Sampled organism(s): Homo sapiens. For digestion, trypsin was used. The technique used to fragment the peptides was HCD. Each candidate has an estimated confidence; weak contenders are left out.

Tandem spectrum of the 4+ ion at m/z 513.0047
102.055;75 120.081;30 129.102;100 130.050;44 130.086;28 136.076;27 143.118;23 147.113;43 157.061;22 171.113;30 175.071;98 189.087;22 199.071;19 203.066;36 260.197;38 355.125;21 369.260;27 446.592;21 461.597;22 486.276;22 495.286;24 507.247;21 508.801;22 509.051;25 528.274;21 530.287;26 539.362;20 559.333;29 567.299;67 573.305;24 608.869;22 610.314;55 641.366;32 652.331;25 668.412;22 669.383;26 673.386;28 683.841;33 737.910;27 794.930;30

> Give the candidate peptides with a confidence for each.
{"DSEENEEVKETTLRELK": "secure"}

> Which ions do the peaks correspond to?
102.055 -> E immonium, 129.102 -> y1-H2O, 130.086 -> y1-NH3, 147.113 -> y1, 175.071 -> a2, 203.066 -> b2, 260.197 -> y2, 486.276 -> y8-H2O++, 495.286 -> y8++, 530.287 -> y13+++, 559.333 -> y9++, 573.305 -> y14+++, 608.869 -> y10++, 673.386 -> y11++, 737.910 -> y12++, 794.930 -> y13++

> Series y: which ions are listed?
y1, y2, y8, y9, y10, y11, y12, y13 and y14.

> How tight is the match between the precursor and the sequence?
The error is -0.6 ppm, given a calculated m/z of 513.0050.